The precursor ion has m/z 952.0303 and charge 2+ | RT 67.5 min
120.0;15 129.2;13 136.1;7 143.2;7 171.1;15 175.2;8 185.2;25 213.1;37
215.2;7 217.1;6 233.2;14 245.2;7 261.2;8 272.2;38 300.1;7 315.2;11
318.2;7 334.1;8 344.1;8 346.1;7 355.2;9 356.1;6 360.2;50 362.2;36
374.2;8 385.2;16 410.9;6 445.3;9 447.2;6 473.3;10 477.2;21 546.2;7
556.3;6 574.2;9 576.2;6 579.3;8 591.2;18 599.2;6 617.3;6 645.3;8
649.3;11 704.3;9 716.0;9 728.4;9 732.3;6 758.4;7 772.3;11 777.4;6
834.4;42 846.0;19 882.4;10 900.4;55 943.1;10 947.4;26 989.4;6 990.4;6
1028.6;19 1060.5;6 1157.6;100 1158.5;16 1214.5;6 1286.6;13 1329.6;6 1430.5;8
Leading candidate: LVFITDSVKPVINN(+0.98)GGTK
Estimated probability: 0.99
Runners-up: none found
Mods: deamidation on N14
Chemical formula: C86H143N21O27
Monoisotopic mass: 1902.0462 Da
Backbone bonds with an ion: 11 of 17
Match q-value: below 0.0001
Measured neutral mass: 1902.046 Da
Order taken from the database: L1-V2, S7-V8, P10-V11, G15-K18
Annotation: 120.0 (imm. F), 185.2 (a2), 213.1 (b2), 344.1 (y4-H2O), 360.2 (b3), 362.2 (y4), 445.3 (a4), 473.3 (b4), 477.2 (y5), 546.2 (a5), 556.3 (b5-H2O), 574.2 (b5 or y6-NH3), 591.2 (y6), 704.3 (y7), 716.0 (y14++), 758.4 (b7-H2O), 772.3 (y15++), 846.0 (y16++), 882.4 (y9-H2O), 900.4 (y9), 943.1 (precursor-H2O++), 1028.6 (y10), 1214.5 (y12), 1329.6 (y13)

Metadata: Organism of origin: Salmonella phage SPN3US. Protein digestion was performed with trypsin. The mass spectrometer was Orbitrap Fusion Lumos. MS2 resolution: low (0.5 m/z tolerance).